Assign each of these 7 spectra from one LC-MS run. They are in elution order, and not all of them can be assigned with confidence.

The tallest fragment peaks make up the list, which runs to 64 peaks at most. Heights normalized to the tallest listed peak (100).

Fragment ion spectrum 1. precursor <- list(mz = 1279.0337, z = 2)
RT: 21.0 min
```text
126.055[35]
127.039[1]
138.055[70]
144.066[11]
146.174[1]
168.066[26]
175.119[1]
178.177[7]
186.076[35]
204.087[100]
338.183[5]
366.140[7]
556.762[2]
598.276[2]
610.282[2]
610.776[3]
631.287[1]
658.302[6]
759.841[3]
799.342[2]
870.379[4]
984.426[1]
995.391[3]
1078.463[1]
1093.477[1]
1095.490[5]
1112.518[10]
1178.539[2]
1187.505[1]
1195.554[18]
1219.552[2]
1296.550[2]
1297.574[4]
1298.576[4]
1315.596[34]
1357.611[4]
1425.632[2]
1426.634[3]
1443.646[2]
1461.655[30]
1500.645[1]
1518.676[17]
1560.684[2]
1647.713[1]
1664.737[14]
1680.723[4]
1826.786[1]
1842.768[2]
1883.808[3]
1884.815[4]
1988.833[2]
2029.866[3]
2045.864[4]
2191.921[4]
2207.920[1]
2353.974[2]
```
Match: KN[+1444.5339]ASNMEYR - good
Elemental formula: C101H165N19O55S
Monoisotopic mass: 2556.0419 Da
Precursor neutral mass: 2556.053 Da
Order not fixed by the main ion series: S4-E7
Ion assignments:
```text
126.055[35] (n/a)
127.039[1] (n/a)
138.055[70] (HexNAc fragment oxonium)
144.066[11] (HexNAc fragment oxonium)
146.174[1] (n/a)
168.066[26] (HexNAc-2H2O oxonium)
175.119[1] (y1)
178.177[7] (n/a)
186.076[35] (HexNAc-H2O oxonium)
204.087[100] (HexNAc oxonium)
338.183[5] (y2)
366.140[7] (HexHexNAc oxonium)
556.762[2] (Y0^2)
598.276[2] (n/a)
610.282[2] (n/a)
610.776[3] (n/a)
631.287[1] (n/a)
658.302[6] (Y1^2)
759.841[3] (Y2^2)
799.342[2] (y6)
870.379[4] (y7)
984.426[1] (y8)
995.391[3] (n/a)
1078.463[1] (n/a)
1093.477[1] (n/a)
1095.490[5] (n/a)
1112.518[10] (Y0)
1178.539[2] (n/a)
1187.505[1] (n/a)
1195.554[18] (n/a)
1219.552[2] (n/a)
1296.550[2] (n/a)
1297.574[4] (n/a)
1298.576[4] (n/a)
1315.596[34] (Y1)
1357.611[4] (n/a)
1425.632[2] (n/a)
1426.634[3] (n/a)
1443.646[2] (n/a)
1461.655[30] (Y1+Fuc)
1500.645[1] (n/a)
1518.676[17] (Y2)
1560.684[2] (n/a)
1647.713[1] (n/a)
1664.737[14] (Y2+Fuc)
1680.723[4] (Y3)
1826.786[1] (n/a)
1842.768[2] (Y4)
1883.808[3] (n/a)
1884.815[4] (n/a)
1988.833[2] (n/a)
2029.866[3] (n/a)
2045.864[4] (n/a)
2191.921[4] (n/a)
2207.920[1] (n/a)
2353.974[2] (n/a)
```

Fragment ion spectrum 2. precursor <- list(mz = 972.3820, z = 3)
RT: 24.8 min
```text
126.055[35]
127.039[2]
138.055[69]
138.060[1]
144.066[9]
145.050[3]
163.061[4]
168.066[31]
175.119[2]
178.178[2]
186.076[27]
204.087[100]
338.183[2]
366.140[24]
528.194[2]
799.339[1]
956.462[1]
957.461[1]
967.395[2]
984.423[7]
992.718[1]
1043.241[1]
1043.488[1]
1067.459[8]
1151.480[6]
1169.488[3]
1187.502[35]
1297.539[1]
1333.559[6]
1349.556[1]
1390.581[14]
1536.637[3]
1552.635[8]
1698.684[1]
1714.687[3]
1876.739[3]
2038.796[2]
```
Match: N[+1930.6923]ASNMEYR - good
Elemental formula: C113H183N17O69S
Monoisotopic mass: 2914.1054 Da
Precursor neutral mass: 2914.124 Da
Order not fixed by the main ion series: N1-A2, S3-E6
Ion assignments:
```text
126.055[35] (n/a)
127.039[2] (n/a)
138.055[69] (HexNAc fragment oxonium)
138.060[1] (n/a)
144.066[9] (HexNAc fragment oxonium)
145.050[3] (n/a)
163.061[4] (n/a)
168.066[31] (HexNAc-2H2O oxonium)
175.119[2] (y1)
178.178[2] (n/a)
186.076[27] (HexNAc-H2O oxonium)
204.087[100] (HexNAc oxonium)
338.183[2] (y2)
366.140[24] (HexHexNAc oxonium)
528.194[2] (Hex2HexNAc oxonium)
799.339[1] (y6)
956.462[1] (n/a)
957.461[1] (n/a)
967.395[2] (n/a)
984.423[7] (Y0)
992.718[1] (n/a)
1043.241[1] (n/a)
1043.488[1] (n/a)
1067.459[8] (n/a)
1151.480[6] (n/a)
1169.488[3] (n/a)
1187.502[35] (Y1)
1297.539[1] (n/a)
1333.559[6] (Y1+Fuc)
1349.556[1] (n/a)
1390.581[14] (Y2)
1536.637[3] (Y2+Fuc)
1552.635[8] (Y3)
1698.684[1] (n/a)
1714.687[3] (Y4)
1876.739[3] (Y5)
2038.796[2] (n/a)
```

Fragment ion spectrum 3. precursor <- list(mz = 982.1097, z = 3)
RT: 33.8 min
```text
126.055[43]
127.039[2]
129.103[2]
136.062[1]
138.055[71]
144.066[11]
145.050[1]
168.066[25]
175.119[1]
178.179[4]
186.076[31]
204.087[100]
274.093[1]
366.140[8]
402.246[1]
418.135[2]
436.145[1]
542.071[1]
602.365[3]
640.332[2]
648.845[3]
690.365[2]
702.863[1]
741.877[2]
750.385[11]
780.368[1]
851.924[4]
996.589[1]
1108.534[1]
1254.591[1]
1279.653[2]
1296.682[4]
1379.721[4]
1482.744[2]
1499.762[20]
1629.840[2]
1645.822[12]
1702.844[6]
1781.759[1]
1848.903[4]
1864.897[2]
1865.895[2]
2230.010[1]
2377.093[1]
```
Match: WTGHN[+1647.6132]VTVVQR - good
Elemental formula: C121H194N24O60
Monoisotopic mass: 2943.2867 Da
Precursor neutral mass: 2943.307 Da
Order not fixed by the main ion series: W1-V6, T7-V8, V9-Q10
Ion assignments:
```text
126.055[43] (n/a)
127.039[2] (n/a)
129.103[2] (n/a)
136.062[1] (n/a)
138.055[71] (HexNAc fragment oxonium)
144.066[11] (HexNAc fragment oxonium)
145.050[1] (n/a)
168.066[25] (HexNAc-2H2O oxonium)
175.119[1] (y1)
178.179[4] (n/a)
186.076[31] (HexNAc-H2O oxonium)
204.087[100] (HexNAc oxonium)
274.093[1] (n/a)
366.140[8] (HexHexNAc oxonium)
402.246[1] (y3)
418.135[2] (n/a)
436.145[1] (n/a)
542.071[1] (n/a)
602.365[3] (y5)
640.332[2] (n/a)
648.845[3] (Y0^2)
690.365[2] (n/a)
702.863[1] (n/a)
741.877[2] (n/a)
750.385[11] (Y1^2)
780.368[1] (n/a)
851.924[4] (Y2^2)
996.589[1] (n/a)
1108.534[1] (n/a)
1254.591[1] (n/a)
1279.653[2] (n/a)
1296.682[4] (Y0)
1379.721[4] (n/a)
1482.744[2] (n/a)
1499.762[20] (Y1)
1629.840[2] (n/a)
1645.822[12] (Y1+Fuc)
1702.844[6] (Y2)
1781.759[1] (n/a)
1848.903[4] (Y2+Fuc)
1864.897[2] (Y3)
1865.895[2] (Y3 isotope)
2230.010[1] (n/a)
2377.093[1] (n/a)
```

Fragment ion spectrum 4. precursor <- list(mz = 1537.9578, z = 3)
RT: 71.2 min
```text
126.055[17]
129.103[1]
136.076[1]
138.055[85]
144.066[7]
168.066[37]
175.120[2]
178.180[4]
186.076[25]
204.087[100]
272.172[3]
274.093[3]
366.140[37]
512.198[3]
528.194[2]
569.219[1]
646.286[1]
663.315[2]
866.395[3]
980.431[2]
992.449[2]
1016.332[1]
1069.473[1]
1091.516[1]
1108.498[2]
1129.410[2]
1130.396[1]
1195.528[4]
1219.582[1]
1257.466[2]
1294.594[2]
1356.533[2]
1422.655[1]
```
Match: no confident match
Precursor neutral mass: 4610.852 Da

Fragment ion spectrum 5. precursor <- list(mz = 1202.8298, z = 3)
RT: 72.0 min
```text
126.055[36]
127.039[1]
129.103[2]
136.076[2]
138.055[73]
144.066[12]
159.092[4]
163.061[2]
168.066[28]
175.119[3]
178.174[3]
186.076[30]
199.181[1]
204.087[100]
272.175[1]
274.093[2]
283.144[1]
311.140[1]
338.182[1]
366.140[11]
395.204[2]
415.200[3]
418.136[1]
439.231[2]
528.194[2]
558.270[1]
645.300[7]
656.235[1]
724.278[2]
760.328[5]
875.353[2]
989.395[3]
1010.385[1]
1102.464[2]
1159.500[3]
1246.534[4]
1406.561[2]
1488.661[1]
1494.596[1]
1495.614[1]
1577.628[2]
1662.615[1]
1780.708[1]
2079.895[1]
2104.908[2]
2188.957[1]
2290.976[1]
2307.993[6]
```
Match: LDWLGN[+1501.5553]C[+57.0215]SGLNDDSYGYR - good
Elemental formula: C148H224N30O72S
Monoisotopic mass: 3605.4510 Da
Precursor neutral mass: 3605.468 Da
Order not fixed by the main ion series: L1-W3, G5-N6, G9-L10
Ion assignments:
```text
126.055[36] (n/a)
127.039[1] (n/a)
129.103[2] (n/a)
136.076[2] (immonium Y)
138.055[73] (HexNAc fragment oxonium)
144.066[12] (HexNAc fragment oxonium)
159.092[4] (immonium W)
163.061[2] (n/a)
168.066[28] (HexNAc-2H2O oxonium)
175.119[3] (y1)
178.174[3] (n/a)
186.076[30] (HexNAc-H2O oxonium)
199.181[1] (n/a)
204.087[100] (HexNAc oxonium)
272.175[1] (n/a)
274.093[2] (n/a)
283.144[1] (n/a)
311.140[1] (n/a)
338.182[1] (y2)
366.140[11] (HexHexNAc oxonium)
395.204[2] (y3)
415.200[3] (b3)
418.136[1] (n/a)
439.231[2] (n/a)
528.194[2] (Hex2HexNAc oxonium)
558.270[1] (y4)
645.300[7] (y5)
656.235[1] (n/a)
724.278[2] (n/a)
760.328[5] (y6)
875.353[2] (y7)
989.395[3] (y8)
1010.385[1] (n/a)
1102.464[2] (n/a)
1159.500[3] (y10)
1246.534[4] (y11)
1406.561[2] (y12)
1488.661[1] (n/a)
1494.596[1] (n/a)
1495.614[1] (n/a)
1577.628[2] (y14)
1662.615[1] (n/a)
1780.708[1] (n/a)
2079.895[1] (n/a)
2104.908[2] (Y0)
2188.957[1] (n/a)
2290.976[1] (n/a)
2307.993[6] (Y1)
```

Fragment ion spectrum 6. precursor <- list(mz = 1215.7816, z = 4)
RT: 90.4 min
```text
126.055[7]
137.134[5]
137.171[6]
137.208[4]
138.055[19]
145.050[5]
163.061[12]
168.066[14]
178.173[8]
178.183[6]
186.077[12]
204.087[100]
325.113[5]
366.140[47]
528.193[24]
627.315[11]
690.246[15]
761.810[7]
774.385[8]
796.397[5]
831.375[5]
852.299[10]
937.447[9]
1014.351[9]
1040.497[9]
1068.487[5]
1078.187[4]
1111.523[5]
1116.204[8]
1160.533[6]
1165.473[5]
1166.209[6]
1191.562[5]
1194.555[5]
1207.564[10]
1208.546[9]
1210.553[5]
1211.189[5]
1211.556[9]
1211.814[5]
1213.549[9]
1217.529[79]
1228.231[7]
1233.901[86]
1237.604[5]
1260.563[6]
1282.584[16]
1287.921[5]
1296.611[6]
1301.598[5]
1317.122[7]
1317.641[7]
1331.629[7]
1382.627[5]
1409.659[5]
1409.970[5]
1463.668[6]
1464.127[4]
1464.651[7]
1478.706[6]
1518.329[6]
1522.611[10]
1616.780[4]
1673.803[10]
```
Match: RDEDAENLGHFVMFPAN[+1362.4808]GSIDLMYFPYYGK as its M+1 isotope - good
Elemental formula: C212H312N40O86S2
Monoisotopic mass: 4858.0712 Da
Precursor neutral mass: 4859.097 Da (M+1 peak)
Order not fixed by the main ion series: R1-F14, P15-I20, D21-L22, P26-K30
Ion assignments:
```text
126.055[7] (n/a)
137.134[5] (n/a)
137.171[6] (n/a)
137.208[4] (n/a)
138.055[19] (HexNAc fragment oxonium)
145.050[5] (n/a)
163.061[12] (n/a)
168.066[14] (HexNAc-2H2O oxonium)
178.173[8] (n/a)
178.183[6] (n/a)
186.077[12] (HexNAc-H2O oxonium)
204.087[100] (HexNAc oxonium)
325.113[5] (n/a)
366.140[47] (HexHexNAc oxonium)
528.193[24] (Hex2HexNAc oxonium)
627.315[11] (y5)
690.246[15] (n/a)
761.810[7] (n/a)
774.385[8] (y6)
796.397[5] (n/a)
831.375[5] (b14^2)
852.299[10] (n/a)
937.447[9] (y7)
1014.351[9] (n/a)
1040.497[9] (n/a)
1068.487[5] (y8)
1078.187[4] (n/a)
1111.523[5] (n/a)
1116.204[8] (n/a)
1160.533[6] (n/a)
1165.473[5] (n/a)
1166.209[6] (Y0^3)
1191.562[5] (n/a)
1194.555[5] (n/a)
1207.564[10] (n/a)
1208.546[9] (n/a)
1210.553[5] (n/a)
1211.189[5] (n/a)
1211.556[9] (n/a)
1211.814[5] (n/a)
1213.549[9] (n/a)
1217.529[79] (n/a)
1228.231[7] (n/a)
1233.901[86] (Y1^3)
1237.604[5] (n/a)
1260.563[6] (n/a)
1282.584[16] (Y1+Fuc^3)
1287.921[5] (n/a)
1296.611[6] (y10)
1301.598[5] (Y2^3)
1317.122[7] (n/a)
1317.641[7] (n/a)
1331.629[7] (n/a)
1382.627[5] (n/a)
1409.659[5] (n/a)
1409.970[5] (n/a)
1463.668[6] (n/a)
1464.127[4] (n/a)
1464.651[7] (n/a)
1478.706[6] (y12-H2O)
1518.329[6] (n/a)
1522.611[10] (n/a)
1616.780[4] (n/a)
1673.803[10] (n/a)
```

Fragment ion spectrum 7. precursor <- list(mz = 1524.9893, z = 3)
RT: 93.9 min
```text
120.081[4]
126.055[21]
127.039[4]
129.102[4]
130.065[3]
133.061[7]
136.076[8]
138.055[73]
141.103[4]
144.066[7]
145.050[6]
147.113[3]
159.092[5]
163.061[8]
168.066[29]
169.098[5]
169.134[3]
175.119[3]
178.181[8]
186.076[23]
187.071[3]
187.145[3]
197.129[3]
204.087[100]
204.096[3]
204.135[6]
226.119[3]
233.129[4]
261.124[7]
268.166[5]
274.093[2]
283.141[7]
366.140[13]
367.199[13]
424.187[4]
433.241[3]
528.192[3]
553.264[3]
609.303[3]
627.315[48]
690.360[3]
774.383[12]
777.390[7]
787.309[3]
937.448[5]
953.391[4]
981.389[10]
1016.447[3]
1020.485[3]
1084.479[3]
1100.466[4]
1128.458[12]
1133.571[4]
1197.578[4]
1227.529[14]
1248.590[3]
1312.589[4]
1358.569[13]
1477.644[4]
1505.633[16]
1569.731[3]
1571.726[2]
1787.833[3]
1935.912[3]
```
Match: unknown
Precursor neutral mass: 4571.946 Da

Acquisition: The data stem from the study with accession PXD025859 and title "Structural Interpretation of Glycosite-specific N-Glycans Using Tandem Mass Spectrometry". Recorded for this sample: organism: Mus musculus; material: brain; treatment: untreated; extract: MAX glycopeptide enrichment. The peptides come from proteins digested with trypsin. Mass spectrometer Orbitrap Fusion Lumos, fragmentation HCD.